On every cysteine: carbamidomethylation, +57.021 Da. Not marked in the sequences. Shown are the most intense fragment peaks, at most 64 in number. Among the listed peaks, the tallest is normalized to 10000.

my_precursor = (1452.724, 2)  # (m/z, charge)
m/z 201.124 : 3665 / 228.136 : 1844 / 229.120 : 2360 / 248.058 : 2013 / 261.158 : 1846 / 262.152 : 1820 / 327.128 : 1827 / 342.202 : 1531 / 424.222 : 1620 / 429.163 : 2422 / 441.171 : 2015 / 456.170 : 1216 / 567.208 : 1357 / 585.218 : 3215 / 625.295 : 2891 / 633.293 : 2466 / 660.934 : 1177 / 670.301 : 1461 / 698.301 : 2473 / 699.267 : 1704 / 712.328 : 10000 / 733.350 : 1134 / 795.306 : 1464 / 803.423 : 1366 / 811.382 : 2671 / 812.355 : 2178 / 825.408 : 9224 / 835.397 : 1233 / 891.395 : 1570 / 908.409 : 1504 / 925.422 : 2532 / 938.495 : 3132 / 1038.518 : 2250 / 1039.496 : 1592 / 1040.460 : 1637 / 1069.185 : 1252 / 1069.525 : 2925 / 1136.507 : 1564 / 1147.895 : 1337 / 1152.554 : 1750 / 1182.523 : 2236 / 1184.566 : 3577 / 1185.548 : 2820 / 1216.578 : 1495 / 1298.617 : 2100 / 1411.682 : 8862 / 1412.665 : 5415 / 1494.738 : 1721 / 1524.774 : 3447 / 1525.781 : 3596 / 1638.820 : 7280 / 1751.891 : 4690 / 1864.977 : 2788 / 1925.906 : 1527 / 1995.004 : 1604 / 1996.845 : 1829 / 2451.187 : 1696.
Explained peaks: y2 at 261.158; y3 at 424.222; y5 at 625.295; y6 at 712.328; y7 at 825.408; y8 at 938.495; y9 at 1069.525; y10 at 1184.566; y12 at 1411.682; y13 at 1524.774; y14 at 1638.820; y15 at 1751.891; y16 at 1864.977; b2 at 229.120; b3 at 342.202; b9 at 1040.460; y21-NH3 2+ at 1216.578; b10-NH3 at 1136.507; a2 at 201.124; int(IN) at 228.136; int(PND) at 327.128; int(NPND) at 441.171; int(PNDE) at 456.170; int(PNDEE) at 585.218; int(PNDEEL) at 698.301; y13 isotope at 1525.781
Peptide: DIINPNDEELLNINIDMILSSNYNK [confident, 99%]
Modified residues: none | Formula: C125H202N32O45S | Share of listed intensity explained: 61% | Backbone bonds with an ion: 15 of 24 | Observed mass: 2903.433 Da | Residues the ladder does not order: D1-I2, N4-E9, N14-I15, S21-N22, N24-K25

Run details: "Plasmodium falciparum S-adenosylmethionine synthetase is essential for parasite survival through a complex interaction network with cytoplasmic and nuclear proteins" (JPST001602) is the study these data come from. Sample details: organism: Plasmodium falciparum; strain: NF54; extract: streptavidin pull-down of biotinylated proteins; method: nanoLC-MS/MS Orbitrap Exploris 480 DDA positive mode. Proteins were proteolysed with trypsin. Precursors were fragmented using HCD.